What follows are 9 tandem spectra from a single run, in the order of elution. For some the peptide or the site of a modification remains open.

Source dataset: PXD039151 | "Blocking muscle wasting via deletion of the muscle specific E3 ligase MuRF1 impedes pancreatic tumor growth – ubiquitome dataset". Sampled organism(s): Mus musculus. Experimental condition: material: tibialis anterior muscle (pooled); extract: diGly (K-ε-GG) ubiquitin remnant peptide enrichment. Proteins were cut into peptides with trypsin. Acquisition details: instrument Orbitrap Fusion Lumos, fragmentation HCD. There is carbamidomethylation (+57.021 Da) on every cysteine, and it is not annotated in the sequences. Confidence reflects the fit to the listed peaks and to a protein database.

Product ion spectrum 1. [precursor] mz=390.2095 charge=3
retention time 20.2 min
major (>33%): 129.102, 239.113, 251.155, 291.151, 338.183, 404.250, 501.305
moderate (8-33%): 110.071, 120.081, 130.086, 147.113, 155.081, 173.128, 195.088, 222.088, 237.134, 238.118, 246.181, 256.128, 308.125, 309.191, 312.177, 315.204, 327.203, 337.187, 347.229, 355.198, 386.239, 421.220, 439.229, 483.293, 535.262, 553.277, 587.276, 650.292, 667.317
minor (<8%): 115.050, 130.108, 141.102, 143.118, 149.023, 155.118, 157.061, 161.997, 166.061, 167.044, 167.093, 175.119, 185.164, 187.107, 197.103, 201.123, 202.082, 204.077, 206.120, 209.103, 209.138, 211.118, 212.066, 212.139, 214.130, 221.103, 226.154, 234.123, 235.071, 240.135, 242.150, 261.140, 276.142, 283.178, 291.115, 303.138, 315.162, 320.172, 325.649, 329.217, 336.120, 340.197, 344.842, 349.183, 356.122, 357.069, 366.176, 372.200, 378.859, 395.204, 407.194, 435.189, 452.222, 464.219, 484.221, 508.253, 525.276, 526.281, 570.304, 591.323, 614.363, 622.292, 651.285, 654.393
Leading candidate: no reliable match
Some peaks fit a peptide that may have been co-isolated: THVTNNPGTVK, 3+, precursor 389.88. Ions: 147.113 y1, 239.113 b2, 246.181 y2, 338.183 b3, 347.229 y3, 404.250 y4, 439.229 b4, 501.305 y5, 667.317 b6

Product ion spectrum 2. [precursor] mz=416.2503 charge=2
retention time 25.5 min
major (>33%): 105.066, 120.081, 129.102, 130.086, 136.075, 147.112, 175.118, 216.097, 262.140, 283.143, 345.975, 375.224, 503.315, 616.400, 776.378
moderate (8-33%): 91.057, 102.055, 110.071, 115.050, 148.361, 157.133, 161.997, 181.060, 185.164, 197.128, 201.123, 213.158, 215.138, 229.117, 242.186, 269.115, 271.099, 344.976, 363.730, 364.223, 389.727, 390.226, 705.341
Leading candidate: SQLKIDK [0.90]
Fragment matches: 147.112 y1 +K, 262.140 y2 +D, 375.224 y3 +I, 503.315 y4 +K, 616.400 y5 +L, 216.097 b2 +SQ, 129.102 y1-H2O, 130.086 y1-NH3, 363.730 y6-H2O²⁺, 364.223 y6-NH3²⁺

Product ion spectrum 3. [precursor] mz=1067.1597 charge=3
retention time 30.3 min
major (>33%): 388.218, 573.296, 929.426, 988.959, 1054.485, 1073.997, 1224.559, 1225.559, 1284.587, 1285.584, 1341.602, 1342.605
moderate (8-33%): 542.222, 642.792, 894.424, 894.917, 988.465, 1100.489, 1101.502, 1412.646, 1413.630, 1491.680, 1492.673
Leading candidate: not identified

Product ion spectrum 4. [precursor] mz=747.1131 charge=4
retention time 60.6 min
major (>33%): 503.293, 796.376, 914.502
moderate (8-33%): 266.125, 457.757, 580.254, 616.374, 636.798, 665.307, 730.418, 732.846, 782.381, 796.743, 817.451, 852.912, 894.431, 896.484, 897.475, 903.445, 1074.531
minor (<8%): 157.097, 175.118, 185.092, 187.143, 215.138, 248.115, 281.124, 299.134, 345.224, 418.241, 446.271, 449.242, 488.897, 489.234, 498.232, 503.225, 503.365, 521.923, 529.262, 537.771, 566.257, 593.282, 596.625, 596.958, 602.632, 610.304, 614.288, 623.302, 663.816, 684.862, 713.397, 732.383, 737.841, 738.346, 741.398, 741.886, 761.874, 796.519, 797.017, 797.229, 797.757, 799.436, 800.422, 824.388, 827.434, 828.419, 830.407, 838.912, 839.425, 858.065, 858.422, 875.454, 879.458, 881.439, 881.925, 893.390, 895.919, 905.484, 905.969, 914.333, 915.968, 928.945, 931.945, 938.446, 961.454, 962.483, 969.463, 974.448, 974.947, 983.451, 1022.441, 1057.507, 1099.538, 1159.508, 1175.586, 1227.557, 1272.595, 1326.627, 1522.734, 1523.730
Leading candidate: none found

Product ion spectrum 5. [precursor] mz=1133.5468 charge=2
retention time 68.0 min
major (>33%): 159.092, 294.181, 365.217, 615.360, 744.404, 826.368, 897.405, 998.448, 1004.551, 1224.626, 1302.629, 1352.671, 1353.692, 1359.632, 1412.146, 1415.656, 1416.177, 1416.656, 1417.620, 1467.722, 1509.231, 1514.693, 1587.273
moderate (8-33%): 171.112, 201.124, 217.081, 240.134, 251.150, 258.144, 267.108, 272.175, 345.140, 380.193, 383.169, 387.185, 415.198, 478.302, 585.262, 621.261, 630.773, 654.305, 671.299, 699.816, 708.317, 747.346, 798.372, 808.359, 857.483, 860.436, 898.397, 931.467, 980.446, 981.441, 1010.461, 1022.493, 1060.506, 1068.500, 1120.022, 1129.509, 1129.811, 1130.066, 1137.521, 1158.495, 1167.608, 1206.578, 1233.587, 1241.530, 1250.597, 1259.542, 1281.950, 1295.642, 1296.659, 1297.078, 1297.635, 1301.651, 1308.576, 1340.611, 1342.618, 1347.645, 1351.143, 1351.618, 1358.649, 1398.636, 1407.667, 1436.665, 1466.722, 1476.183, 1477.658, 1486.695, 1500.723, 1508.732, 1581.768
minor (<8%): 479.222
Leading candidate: no reliable match

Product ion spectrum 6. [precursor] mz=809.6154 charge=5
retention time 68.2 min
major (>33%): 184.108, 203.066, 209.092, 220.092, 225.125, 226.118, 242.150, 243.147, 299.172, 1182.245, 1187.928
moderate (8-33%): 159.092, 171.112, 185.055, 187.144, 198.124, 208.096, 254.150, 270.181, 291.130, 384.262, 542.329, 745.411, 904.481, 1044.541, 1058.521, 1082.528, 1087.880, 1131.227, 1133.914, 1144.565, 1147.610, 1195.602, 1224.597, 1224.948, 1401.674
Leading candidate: unidentified

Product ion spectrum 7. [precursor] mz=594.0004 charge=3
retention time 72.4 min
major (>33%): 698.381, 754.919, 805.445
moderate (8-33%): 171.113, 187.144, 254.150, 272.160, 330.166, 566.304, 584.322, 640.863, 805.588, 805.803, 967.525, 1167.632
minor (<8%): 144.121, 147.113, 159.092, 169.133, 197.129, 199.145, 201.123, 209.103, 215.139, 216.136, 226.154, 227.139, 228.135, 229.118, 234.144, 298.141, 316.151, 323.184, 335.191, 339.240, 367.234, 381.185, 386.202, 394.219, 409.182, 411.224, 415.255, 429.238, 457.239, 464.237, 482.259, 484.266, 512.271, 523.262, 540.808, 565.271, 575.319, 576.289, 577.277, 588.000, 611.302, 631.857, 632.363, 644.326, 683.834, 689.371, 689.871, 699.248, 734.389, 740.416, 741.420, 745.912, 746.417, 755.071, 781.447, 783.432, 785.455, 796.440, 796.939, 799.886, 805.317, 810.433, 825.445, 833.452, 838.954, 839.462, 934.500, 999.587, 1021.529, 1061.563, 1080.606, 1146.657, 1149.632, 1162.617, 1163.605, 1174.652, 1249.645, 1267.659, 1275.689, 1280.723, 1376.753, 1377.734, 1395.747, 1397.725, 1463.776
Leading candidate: unidentified

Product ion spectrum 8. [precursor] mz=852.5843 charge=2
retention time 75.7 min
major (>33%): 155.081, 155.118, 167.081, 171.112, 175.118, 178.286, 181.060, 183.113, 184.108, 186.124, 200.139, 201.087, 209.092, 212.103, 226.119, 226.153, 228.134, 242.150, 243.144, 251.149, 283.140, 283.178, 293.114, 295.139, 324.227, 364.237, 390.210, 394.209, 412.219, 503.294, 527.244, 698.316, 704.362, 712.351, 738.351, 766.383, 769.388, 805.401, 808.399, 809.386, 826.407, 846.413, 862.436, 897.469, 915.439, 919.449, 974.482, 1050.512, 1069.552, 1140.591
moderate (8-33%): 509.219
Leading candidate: unknown

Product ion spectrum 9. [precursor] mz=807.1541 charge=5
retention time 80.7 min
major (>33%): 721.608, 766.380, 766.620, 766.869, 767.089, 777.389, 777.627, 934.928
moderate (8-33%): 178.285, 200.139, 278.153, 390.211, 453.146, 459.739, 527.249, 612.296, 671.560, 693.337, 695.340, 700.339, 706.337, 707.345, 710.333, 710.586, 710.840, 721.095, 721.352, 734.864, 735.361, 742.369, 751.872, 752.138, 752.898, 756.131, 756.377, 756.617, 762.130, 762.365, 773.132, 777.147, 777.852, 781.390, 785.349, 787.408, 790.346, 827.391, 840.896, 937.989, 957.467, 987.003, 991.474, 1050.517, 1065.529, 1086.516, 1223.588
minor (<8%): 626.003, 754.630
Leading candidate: unidentified